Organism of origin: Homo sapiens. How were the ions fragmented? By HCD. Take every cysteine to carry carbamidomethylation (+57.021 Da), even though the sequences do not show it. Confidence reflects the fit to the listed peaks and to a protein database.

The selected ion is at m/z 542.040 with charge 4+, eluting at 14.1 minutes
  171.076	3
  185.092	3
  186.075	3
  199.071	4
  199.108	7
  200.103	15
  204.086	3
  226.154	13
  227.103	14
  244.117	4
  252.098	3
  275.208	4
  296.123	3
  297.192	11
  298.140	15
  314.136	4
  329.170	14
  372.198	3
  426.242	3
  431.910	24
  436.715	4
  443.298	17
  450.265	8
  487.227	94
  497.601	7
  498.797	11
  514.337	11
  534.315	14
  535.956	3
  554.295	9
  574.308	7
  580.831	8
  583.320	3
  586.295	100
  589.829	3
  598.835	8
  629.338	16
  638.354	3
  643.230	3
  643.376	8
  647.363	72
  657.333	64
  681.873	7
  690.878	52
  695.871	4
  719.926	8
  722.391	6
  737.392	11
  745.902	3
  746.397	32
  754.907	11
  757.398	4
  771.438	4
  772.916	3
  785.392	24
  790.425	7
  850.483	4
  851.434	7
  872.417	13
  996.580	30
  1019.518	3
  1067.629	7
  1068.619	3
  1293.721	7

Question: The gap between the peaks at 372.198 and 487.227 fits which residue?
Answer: Measured gap 115.029 versus residue mass 115.027: a match to aspartate (D).

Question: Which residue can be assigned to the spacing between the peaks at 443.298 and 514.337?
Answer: The gap amounts to 71.039; the matching residue is alanine (A) at residue mass 71.037.

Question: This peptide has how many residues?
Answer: 20 residues.

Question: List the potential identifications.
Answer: RNTDVAQSPEAPKQEAPAKK (prob. 99%)

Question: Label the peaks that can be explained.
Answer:
| m/z | ion |
|---|---|
| 275.208 | y2 |
| 443.298 | y4 |
| 514.337 | y5 |
| 643.376 | y6 |
| 771.438 | y7 |
| 450.265 | y8++ |
| 996.580 | y9 |
| 498.797 | y9++ |
| 1067.629 | y10 |
| 534.315 | y10++ |
| 598.835 | y11++ |
| 1293.721 | y12 |
| 647.363 | y12++ |
| 431.910 | y12+++ |
| 690.878 | y13++ |
| 754.907 | y14++ |
| 790.425 | y15++ |
| 372.198 | b3 |
| 487.227 | b4 |
| 244.117 | b4++ |
| 586.295 | b5 |
| 657.333 | b6 |
| 329.170 | b6++ |
| 785.392 | b7 |
| 872.417 | b8 |
| 436.715 | b8++ |
| 589.829 | y11-H2O++ |
| 638.354 | y12-H2O++ |
| 681.873 | y13-H2O++ |
| 745.902 | y14-H2O++ |
| 746.397 | y14-NH3++ |
| 629.338 | a6 |
| 757.398 | a7 |
| 185.092 | SP internal |
| 199.108 | PE-CO internal |
| 200.103 | AQ internal |
| 226.154 | PK internal |
| 227.103 | PE internal |
| 296.123 | SPE-H2O internal |
| 297.192 | APK internal |
| 298.140 | PEA internal |
| 314.136 | SPE internal |
| 554.295 | PKQEA internal |

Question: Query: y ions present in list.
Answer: y2, y4, y5, y6, y7, y8, y9, y10, y11, y12, y13, y14 and y15.

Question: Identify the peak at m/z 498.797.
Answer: At m/z 498.797 the ion is y9++, which denotes the last 9 residues (PKQEAPAKK), charge 2+.

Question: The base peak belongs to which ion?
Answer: m/z 586.295 = b5; the first 5 residues (RNTDV), charge 1+.

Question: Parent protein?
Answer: Ribosome-binding protein 1 (RRBP1, Q9P2E9), residues 608 to 627.